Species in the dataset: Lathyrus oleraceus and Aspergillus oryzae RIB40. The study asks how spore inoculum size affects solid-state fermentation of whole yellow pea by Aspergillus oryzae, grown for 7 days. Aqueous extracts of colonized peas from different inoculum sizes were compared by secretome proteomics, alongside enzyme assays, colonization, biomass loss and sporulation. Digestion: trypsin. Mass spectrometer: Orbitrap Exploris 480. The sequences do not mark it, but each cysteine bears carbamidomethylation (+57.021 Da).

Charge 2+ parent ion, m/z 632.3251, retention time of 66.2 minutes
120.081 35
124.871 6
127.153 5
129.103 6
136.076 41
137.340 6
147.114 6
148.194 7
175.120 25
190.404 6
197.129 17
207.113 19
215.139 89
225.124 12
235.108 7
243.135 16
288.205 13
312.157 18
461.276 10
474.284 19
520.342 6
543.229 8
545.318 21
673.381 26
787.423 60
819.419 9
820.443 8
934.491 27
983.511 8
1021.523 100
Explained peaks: y1 175.120 | y2 288.205 | y3 474.284 | y4 545.318 | y5 673.381 | y6 787.423 | y7 934.491 | y8 1021.523 | b2 243.135 | b2-H2O 225.124 | b3-H2O 312.157 | a2 215.139 | int(SF-CO) 207.113 | int(SF) 235.108 | Imm-F 120.081
Ranking:
* EISFNQAWLR (firm, 99%)
Modifications: none | Elemental formula: C58H86N16O16 | Calculated mass: 1262.6408 Da | Error: -4.1 ppm | Intensity explained: 77% | Source protein: DNA, SC005 (AO090005001484, Q2UPW2) | Taxon: Aspergillus oryzae | Residues the ladder does not order: E1-I2